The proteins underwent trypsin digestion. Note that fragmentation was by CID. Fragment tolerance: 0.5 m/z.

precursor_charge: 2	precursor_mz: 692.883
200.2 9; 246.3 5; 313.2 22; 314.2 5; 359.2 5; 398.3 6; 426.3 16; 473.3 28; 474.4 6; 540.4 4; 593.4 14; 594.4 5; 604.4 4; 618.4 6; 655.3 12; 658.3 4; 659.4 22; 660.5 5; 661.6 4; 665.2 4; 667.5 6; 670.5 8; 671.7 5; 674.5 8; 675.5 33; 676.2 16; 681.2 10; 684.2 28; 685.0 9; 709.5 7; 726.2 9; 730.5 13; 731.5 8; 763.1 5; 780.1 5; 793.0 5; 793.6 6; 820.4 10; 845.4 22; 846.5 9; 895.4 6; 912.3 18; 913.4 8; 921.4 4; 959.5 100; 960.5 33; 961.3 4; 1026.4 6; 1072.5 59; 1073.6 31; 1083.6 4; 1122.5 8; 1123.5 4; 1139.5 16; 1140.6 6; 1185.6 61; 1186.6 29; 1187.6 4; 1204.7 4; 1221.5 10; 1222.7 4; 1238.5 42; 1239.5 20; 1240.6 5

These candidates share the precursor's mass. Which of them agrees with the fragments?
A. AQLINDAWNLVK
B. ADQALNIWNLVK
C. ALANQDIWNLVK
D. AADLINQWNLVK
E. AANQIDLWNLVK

A; AQLINDAWNLVK. Matched b and y ion counts: 20 for A, 9 for B, 9 for C, 9 for D and 9 for E.

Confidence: 99%
Peak annotations: 246.3 = y2, 359.2 = y3, 473.3 = y4, 659.4 = y5, 730.5 = y6, 845.4 = y7, 959.5 = y8, 1072.5 = y9, 1185.6 = y10, 593.4 = y10(2+), 200.2 = b2, 313.2 = b3, 426.3 = b4, 540.4 = b5, 655.3 = b6, 726.2 = b7, 912.3 = b8, 1026.4 = b9, 1139.5 = b10, 1238.5 = b11, 895.4 = b8-17, 1122.5 = b10-17, 398.3 = a4, 684.2 = precursor-18(2+), 474.4 = y4 M+1, 660.5 = y5 M+1, 731.5 = y6 M+1, 846.5 = y7 M+1, 913.4 = b8 M+1, 960.5 = y8 M+1, 1073.6 = y9 M+1, 1123.5 = b10-17 M+1, 1140.6 = b10 M+1, 1186.6 = y10 M+1, 1239.5 = b11 M+1